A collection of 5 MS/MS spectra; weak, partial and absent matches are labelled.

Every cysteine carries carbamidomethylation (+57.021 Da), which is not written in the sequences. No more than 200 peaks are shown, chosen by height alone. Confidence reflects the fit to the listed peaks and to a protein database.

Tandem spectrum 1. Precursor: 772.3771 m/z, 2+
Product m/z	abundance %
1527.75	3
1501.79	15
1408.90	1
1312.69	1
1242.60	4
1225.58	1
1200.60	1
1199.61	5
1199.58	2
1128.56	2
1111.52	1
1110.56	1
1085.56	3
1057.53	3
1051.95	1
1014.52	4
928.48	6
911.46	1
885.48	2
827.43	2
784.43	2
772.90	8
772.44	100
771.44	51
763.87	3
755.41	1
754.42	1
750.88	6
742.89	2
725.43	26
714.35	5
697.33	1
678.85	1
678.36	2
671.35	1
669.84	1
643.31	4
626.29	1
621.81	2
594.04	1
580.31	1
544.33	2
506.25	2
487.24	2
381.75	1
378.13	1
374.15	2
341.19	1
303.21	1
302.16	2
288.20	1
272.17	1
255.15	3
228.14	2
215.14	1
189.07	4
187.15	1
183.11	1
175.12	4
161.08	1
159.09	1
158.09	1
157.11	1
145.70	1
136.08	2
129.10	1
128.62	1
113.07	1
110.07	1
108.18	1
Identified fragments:
- 175.12: y1 +R
- 506.25: y3 +CK[Carbamyl]
- 643.31: y4 +H
- 714.35: y5 +A
- 827.43: y6 +L
- 928.48: y7 +T
- 1057.53: y8 +E
- 1128.56: y9 +A
- 1242.60: y10 +N
- 621.81: y10^2
- 678.36: y11^2 +I
- 189.07: b2 +GM
- 302.16: b3 +I
- 487.24: b5 +NA
- 157.11: y1-H2O
- 158.09: y1-NH3
- 626.29: y4-NH3
- 697.33: y5-NH3
- 911.46: y7-NH3
- 1110.56: y9-H2O
- 1111.52: y9-NH3
- 1225.58: y10-NH3
- 669.84: y11-NH3^2
- 161.08: a2
- 763.87: precursor-NH3^2
- 110.07: immonium H
Candidate peptides: {"GMINAETLAHCK[Carbamyl]R": "90%"}
Matched intensity: 18%

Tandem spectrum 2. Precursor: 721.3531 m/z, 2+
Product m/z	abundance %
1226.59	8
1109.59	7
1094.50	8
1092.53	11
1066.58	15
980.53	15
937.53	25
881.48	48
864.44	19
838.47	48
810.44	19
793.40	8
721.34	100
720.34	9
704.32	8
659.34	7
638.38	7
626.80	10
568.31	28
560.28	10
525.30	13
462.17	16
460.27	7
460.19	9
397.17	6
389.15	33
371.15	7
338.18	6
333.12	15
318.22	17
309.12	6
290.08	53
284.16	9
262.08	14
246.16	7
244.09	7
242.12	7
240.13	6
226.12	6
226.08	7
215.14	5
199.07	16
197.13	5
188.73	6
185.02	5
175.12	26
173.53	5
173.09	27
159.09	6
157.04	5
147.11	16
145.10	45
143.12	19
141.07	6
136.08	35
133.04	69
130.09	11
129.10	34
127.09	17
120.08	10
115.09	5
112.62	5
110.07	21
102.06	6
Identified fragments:
- 147.11: y1 +K
- 318.22: y2 +K[Carbamyl]
- 568.31: y4 +SY
- 810.44: y6 +EI
- 881.48: y7 +A
- 980.53: y8 +V
- 1109.59: y9 +E
- 173.09: b2 +TA
- 333.12: b3 +C
- 462.17: b4 +E
- 129.10: y1-H2O
- 130.09: y1-NH3
- 793.40: y6-NH3
- 864.44: y7-NH3
- 626.80: y10-NH3^2
- 145.10: a2
- 389.15: int. CEV
- 460.19: int. ACEV
- 102.06: immonium E
- 133.04: immonium C(cam)
- 136.08: immonium Y
Candidate peptides: {"TACEVAEISYK[Carbamyl]K": "90%"}
Matched intensity: 46%

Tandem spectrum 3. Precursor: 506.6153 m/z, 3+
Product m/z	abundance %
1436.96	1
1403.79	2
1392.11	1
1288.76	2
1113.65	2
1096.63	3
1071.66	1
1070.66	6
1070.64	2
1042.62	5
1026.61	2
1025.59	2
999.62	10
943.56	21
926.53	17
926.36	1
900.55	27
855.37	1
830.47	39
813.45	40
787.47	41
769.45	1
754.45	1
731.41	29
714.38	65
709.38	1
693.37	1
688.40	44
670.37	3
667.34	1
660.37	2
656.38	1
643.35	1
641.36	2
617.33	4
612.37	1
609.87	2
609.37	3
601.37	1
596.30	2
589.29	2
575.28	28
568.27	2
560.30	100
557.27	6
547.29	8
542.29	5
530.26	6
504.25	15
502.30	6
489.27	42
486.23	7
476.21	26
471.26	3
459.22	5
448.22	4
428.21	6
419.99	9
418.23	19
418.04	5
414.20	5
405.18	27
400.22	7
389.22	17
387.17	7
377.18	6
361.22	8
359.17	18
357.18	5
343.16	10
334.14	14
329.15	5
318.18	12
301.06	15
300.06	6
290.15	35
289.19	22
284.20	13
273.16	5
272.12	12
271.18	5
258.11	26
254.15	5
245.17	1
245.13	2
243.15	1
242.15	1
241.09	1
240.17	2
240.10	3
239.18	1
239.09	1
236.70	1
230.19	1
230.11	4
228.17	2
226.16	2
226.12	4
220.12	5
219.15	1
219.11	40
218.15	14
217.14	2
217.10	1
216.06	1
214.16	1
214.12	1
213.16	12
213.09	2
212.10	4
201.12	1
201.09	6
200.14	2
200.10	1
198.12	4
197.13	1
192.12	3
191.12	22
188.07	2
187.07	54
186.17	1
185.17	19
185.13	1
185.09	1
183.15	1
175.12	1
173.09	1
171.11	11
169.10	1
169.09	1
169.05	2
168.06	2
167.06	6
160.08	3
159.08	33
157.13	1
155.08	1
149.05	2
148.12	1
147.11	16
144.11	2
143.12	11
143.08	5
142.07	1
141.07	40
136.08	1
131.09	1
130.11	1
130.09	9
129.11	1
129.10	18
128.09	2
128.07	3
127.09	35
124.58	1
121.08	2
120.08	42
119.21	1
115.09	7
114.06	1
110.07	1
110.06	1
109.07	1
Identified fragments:
- 147.11: y1 +K
- 218.15: y2 +A
- 289.19: y3 +A
- 418.23: y4 +E
- 489.27: y5 +A
- 560.30: y6 +A
- 731.41: y7 +K[Carbamyl]
- 830.47: y8 +V
- 943.56: y9 +I
- 1042.62: y10 +V
- 187.07: b2 +AD
- 258.11: b3 +A
- 405.18: b4 +F
- 476.21: b5 +A
- 575.28: b6 +V
- 129.10: y1-H2O
- 130.09: y1-NH3
- 200.14: y2-H2O
- 201.12: y2-NH3
- 271.18: y3-H2O
- 400.22: y4-H2O
- 471.26: y5-H2O
- 542.29: y6-H2O
- 714.38: y7-NH3
- 813.45: y8-NH3
- 926.53: y9-NH3
- 1025.59: y10-NH3
- 1096.63: y11-NH3
- 240.10: b3-H2O
- 387.17: b4-H2O
- 557.27: b6-H2O
- 159.08: a2
- 230.11: a3
- 377.18: a4
- 448.22: a5
- 547.29: a6
- 115.09: int. AA-CO
- 143.08: int. AA
- 143.12: int. AV-CO
- 171.11: int. AV
- 173.09: int. AE-CO
- 185.17: int. VI-CO
- 191.12: int. AF-CO
- 201.09: int. AE
- 213.16: int. VI
- 219.11: int. AF
- 243.15: int. K[Carbamyl]A
- 272.12: int. AAE
- 284.20: int. AVI
- 290.15: int. AFA
- 318.18: int. FAV
- 334.14: int. DAF
- 343.16: int. AAEA
- 389.22: int. AFAV
- 120.08: immonium F
- 121.08: immonium F 13C
- 130.11: y1-H2O 13C
- 131.09: y1-NH3 13C
- 148.12: y1 13C
- 160.08: a2 13C
- 186.17: int. VI-CO 13C
- 188.07: b2 13C
- 192.12: int. AF-CO 13C
- 214.16: int. VI 13C
- 219.15: y2 13C
- 220.12: int. AF 13C
Candidate peptides: {"ADAFAVIVK[Carbamyl]AAEAAK": "90%"}
Matched intensity: 70%

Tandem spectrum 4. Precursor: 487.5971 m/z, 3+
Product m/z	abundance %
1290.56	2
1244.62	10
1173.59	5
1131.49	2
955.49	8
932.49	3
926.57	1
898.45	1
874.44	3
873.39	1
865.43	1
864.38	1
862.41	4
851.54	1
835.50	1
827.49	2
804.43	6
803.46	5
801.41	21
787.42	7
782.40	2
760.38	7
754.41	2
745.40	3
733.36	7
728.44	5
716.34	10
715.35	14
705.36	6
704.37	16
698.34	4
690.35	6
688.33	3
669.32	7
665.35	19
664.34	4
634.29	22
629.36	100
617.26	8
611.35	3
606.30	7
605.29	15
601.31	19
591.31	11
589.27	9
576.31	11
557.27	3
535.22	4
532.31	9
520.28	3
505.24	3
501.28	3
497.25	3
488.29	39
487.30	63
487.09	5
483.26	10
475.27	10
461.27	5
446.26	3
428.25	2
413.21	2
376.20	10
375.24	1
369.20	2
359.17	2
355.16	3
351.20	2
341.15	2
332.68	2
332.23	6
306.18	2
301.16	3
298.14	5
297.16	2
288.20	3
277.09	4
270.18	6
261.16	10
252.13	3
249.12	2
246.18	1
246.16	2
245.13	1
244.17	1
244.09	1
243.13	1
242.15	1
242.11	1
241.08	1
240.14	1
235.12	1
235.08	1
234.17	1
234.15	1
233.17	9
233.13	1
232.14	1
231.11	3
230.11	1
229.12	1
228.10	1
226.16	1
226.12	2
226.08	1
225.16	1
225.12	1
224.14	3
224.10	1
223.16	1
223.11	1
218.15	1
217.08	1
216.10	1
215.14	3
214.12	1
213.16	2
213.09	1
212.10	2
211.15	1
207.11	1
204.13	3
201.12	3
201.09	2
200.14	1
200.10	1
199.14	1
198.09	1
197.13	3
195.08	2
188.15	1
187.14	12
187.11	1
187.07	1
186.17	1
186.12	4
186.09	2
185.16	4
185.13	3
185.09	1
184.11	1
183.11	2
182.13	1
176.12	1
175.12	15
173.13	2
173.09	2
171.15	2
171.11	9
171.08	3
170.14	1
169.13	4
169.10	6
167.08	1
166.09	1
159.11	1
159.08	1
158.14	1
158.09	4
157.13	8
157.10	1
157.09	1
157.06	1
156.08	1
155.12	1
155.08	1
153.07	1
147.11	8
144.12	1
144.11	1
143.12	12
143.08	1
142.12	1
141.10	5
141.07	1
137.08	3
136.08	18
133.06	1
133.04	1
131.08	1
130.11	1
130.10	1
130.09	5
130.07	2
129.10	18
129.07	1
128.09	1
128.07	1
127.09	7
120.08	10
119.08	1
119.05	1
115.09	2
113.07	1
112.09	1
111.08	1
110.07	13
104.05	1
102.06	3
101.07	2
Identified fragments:
- 147.11: y1 +K
- 332.23: y3 +GK
- 461.27: y4 +E
- 532.31: y5 +A
- 629.36: y6 +P
- 728.44: y7 +V
- 926.57: y9 +VV
- 277.09: b2 +M[Oxidation]E
- 535.22: b4 +SK[Carbamyl]
- 634.29: b5 +V
- 733.36: b6 +V
- 129.10: y1-H2O
- 130.09: y1-NH3
- 611.35: y6-H2O
- 306.18: y6-H2O^2
- 213.09: b2-CH4SO
- 617.26: b5-NH3
- 715.35: b6-H2O
- 716.34: b6-NH3
- 606.30: a5
- 705.36: a6
- 298.14: int. PAE
- 355.16: int. PAEG
- 483.26: int. PAEGK
- 102.06: immonium E
- 104.05: immonium M
Candidate peptides: {"M[Oxidation]ESK[Carbamyl]VVVPAEGKK": "55%", "[Carbamyl]-M[Oxidation]ESKVVVPAEGKK": "20%"}
These differ only in where the modification sits.

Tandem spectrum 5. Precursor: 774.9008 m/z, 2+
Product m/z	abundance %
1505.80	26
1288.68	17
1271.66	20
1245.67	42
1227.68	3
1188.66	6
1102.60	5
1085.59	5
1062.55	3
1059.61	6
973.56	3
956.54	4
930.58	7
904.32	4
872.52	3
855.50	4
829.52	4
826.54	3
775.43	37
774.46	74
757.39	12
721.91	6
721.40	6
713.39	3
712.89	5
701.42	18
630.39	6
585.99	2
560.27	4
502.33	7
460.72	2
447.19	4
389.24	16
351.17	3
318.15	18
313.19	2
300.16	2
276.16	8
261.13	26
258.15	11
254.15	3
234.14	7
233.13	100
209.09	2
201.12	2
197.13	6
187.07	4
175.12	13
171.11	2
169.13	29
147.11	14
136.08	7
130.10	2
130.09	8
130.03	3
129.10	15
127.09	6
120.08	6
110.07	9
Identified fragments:
- 147.11: y1 +K
- 276.16: y2 +E
- 389.24: y3 +L
- 502.33: y4 +I
- 630.39: y5 +Q
- 701.42: y6 +A
- 872.52: y7 +K[Carbamyl]
- 973.56: y8 +T
- 1102.60: y9 +E
- 1288.68: y11 +GE
- 261.13: b2 +M[Oxidation]I
- 318.15: b3 +G
- 447.19: b4 +E
- 129.10: y1-H2O
- 130.09: y1-NH3
- 258.15: y2-H2O
- 855.50: y7-NH3
- 956.54: y8-NH3
- 1085.59: y9-NH3
- 1271.66: y11-NH3
- 197.13: b2-CH4SO
- 254.15: b3-CH4SO
- 233.13: a2
- 171.11: int. IG
- 187.07: int. GE
- 300.16: int. IGE
- 313.19: int. AQI
- 234.14: a2 13C
Candidate peptides: {"M[Oxidation]IGEETK[Carbamyl]AQILEK": "90%"}
Matched intensity: 50%

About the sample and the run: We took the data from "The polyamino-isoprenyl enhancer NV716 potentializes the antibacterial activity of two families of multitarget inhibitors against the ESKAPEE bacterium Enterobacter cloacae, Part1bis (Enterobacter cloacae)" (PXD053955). Material from Enterobacter cloacae was analysed. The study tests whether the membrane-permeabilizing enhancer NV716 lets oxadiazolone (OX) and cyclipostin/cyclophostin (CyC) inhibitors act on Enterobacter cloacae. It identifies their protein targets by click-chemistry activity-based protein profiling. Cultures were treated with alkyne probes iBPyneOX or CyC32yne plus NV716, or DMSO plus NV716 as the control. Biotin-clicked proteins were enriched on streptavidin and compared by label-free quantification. Proteins were subjected to digestion with trypsin. Recorded on Q Exactive Plus. Charge deconvolution was applied to those fragments whose charge was readable.